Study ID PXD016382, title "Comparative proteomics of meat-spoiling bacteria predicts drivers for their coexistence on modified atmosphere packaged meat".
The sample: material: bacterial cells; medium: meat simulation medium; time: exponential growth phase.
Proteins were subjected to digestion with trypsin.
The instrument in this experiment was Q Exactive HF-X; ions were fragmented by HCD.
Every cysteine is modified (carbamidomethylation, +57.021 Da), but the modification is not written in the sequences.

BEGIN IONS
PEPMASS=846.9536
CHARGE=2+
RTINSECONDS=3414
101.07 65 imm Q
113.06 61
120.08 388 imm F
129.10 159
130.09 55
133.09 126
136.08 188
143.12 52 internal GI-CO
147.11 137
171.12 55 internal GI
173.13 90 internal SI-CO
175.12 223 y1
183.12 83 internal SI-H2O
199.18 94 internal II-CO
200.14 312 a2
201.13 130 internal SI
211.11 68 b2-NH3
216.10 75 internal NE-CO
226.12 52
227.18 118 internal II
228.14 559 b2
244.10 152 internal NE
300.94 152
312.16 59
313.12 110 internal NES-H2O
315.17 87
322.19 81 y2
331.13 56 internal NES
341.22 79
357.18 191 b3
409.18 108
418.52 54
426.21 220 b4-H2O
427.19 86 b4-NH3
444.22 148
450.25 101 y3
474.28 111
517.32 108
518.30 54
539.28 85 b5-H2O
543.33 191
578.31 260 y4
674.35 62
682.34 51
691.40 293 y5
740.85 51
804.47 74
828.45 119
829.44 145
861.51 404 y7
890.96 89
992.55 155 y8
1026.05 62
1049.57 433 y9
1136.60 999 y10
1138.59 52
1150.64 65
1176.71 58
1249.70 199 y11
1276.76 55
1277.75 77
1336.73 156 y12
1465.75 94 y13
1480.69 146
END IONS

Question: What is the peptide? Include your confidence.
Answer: LNESISGMGIIQQFR - high